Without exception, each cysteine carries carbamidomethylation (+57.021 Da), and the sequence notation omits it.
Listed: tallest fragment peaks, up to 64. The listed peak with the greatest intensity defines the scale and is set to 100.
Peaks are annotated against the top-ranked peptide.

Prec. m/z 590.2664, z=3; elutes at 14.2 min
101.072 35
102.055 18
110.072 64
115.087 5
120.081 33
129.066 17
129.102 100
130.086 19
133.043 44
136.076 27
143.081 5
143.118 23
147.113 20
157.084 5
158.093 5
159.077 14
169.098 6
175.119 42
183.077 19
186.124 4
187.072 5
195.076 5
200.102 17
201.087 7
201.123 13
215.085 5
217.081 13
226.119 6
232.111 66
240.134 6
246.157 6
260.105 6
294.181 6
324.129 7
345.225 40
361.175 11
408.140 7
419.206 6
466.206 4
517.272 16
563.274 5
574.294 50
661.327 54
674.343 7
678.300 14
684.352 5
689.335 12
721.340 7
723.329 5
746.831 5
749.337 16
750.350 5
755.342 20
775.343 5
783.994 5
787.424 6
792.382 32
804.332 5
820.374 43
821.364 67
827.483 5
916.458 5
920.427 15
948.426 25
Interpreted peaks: {"175.12": "y1 +R", "246.16": "y2 +A", "345.23": "y3 +V", "517.27": "y5 +GD", "574.29": "y6 +G", "661.33": "y7 +S", "821.36": "y8 +C", "755.34": "y14^2", "260.11": "b2 +CV", "563.27": "b4 +FR", "678.30": "b5 +D", "749.34": "b6 +A", "820.37": "b7 +A", "948.43": "b8 +Q", "158.09": "y1-NH3", "804.33": "y8-NH3", "746.83": "y14-NH3^2", "466.21": "b8-NH3^2", "133.04": "a1", "232.11": "a2", "721.34": "a6", "792.38": "a7", "115.09": "int AA-CO", "143.08": "int AA", "159.08": "int DA-CO", "187.07": "int DA", "200.10": "int AQ", "419.21": "int FRD", "101.07": "Q immonium", "120.08": "F immonium"}
Likeliest peptide: CVFRDAAQCSGGDVAR [99%]
Theoretical neutral mass: 1767.7781 Da
Precursor mass error: -0.4 ppm
Backbone bonds with an ion: 12 of 15
Species: Homo sapiens
Observed mass: 1767.777 Da

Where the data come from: The sample analysed here came from Homo sapiens. Conditions of this sample: material: PBMC culture supernatant; treatment: inflammatory stimulation plus dexamethasone; method: Q Exactive LC-MS/MS. Enzymatic digestion was performed using trypsin. Fragmented by HCD.